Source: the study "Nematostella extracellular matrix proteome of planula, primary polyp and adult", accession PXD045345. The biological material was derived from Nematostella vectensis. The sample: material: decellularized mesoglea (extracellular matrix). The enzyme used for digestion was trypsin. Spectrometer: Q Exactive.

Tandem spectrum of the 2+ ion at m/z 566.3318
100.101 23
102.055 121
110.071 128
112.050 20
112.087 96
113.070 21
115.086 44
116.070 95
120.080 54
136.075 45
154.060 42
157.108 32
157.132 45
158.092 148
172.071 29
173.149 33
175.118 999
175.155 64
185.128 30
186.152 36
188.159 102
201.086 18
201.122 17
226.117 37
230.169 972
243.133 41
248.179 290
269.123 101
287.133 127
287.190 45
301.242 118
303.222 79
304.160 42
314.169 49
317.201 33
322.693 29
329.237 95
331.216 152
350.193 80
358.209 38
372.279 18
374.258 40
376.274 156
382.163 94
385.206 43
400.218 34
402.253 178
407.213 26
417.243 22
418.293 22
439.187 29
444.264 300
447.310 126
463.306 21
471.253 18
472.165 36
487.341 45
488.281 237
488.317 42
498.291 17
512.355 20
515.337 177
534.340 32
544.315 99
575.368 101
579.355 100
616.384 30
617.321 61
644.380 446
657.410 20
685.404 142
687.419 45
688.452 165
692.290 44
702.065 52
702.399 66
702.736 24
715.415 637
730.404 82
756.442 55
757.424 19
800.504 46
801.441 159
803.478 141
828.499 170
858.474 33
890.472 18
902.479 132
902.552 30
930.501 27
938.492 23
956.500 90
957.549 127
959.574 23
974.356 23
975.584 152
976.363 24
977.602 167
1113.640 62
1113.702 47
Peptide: (tmt)-TAIEAIER (prob. 99%)
Chemical formula: C46[13C]4H87N12[15N]O16 | Theoretical neutral mass: 1130.6498 Da | Mass error: -0.7 ppm | Bonds covered: 7 of 7 | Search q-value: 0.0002 | From protein: Large ribosomal subunit protein uL15m (NEMVEDRAFT_v1g94717, A7RVF0) | Residues: 153-160 | Taxon: Nematostella vectensis | Measured neutral mass: 1130.649 Da | Order not shown by the fragments: none
Fragment assignments:
* 175.118 = y1
* 230.169 = tag ion
* 715.415 = b5
* 644.380 = b4
* 488.281 = y4
* 402.253 = b2
* 515.337 = b3
* 828.499 = b6
* 801.441 = y7
* 331.216 = b1
* 158.092 = y1-NH3
* 287.133 = y2-NH3
* 957.549 = b7
* 102.055 = imm. E
* 112.087 = imm. R-NH3
* 730.404 = y6
* 303.222 = a1
* 617.321 = y5
* 314.169 = int(AIE)
* 800.504 = a6
* 487.341 = a3
* 687.419 = a5
* 385.206 = int(AIEA)
* 304.160 = y2
* 374.258 = a2
* 400.218 = y3-NH3
* 157.108 = y1-H2O
* 616.384 = a4
* 417.243 = y3
* 471.253 = y4-NH3